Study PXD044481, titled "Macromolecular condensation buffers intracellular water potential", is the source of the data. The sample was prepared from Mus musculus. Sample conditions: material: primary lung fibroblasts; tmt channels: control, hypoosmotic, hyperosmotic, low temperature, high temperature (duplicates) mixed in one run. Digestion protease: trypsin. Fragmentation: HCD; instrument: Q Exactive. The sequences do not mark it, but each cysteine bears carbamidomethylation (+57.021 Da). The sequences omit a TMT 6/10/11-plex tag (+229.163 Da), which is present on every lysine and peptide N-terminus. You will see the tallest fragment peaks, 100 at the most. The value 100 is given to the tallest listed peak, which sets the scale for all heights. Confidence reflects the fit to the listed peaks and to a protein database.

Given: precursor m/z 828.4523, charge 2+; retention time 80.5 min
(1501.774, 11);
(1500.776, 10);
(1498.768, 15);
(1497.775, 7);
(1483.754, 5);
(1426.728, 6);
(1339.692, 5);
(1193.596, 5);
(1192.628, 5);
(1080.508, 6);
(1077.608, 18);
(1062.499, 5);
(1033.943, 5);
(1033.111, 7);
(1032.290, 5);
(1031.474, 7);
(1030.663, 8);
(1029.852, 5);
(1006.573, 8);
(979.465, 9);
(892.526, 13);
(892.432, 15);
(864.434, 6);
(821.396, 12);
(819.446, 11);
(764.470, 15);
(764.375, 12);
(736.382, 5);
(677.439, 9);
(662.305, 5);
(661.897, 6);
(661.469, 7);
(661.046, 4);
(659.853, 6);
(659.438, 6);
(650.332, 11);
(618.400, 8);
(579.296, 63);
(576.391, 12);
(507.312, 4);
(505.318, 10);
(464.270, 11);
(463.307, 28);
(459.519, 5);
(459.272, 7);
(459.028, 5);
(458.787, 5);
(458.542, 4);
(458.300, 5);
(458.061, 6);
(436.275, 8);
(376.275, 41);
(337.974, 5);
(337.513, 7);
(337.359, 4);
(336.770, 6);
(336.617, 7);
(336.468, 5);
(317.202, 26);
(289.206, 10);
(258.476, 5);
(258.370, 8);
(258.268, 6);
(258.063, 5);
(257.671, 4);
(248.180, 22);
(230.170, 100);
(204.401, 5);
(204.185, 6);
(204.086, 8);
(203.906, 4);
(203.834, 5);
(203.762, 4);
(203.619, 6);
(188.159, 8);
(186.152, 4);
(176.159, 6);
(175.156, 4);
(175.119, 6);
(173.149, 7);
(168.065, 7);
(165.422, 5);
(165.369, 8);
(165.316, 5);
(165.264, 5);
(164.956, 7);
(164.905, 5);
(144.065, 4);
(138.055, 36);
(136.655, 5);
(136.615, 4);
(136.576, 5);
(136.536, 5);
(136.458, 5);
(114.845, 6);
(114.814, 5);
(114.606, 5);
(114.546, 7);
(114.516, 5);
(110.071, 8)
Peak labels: y(1) +K (376.275), y(2) +S (463.307), y(3) +L (576.391), y(4) +T (677.439), y(5) +S (764.470), y(7) +GA (892.526), y(8) +N (1006.573), y(9) +A (1077.608), y(10) +D (1192.628), y(11) +F (1339.692), b(1) +S (317.202), b(2) +F (464.270), b(3) +D (579.296), b(4) +A (650.332), b(5) +N (764.375), b(6) +G (821.396), b(7) +A (892.432), b(8) +S (979.465), b(9) +T (1080.508), b(10) +L (1193.596), b(9)-18 (1062.499), a(1) (289.206), a(2) (436.275), a(5) (736.382), a(7) (864.434), parent-18^2 (819.446), whole tag (230.170)
Candidates:
* SFDANGASTLSK - 0.99
Modified residues: only the fixed ones
Molecular formula: C66[13C]8H120N16[15N]2O24
Monoisotopic mass: 1654.8932 Da
Intensity explained: 49%
Cleavages seen: 11 of 11
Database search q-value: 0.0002
Protein match: WW domain-containing adapter protein with coiled-coil (Wac, Q924H7)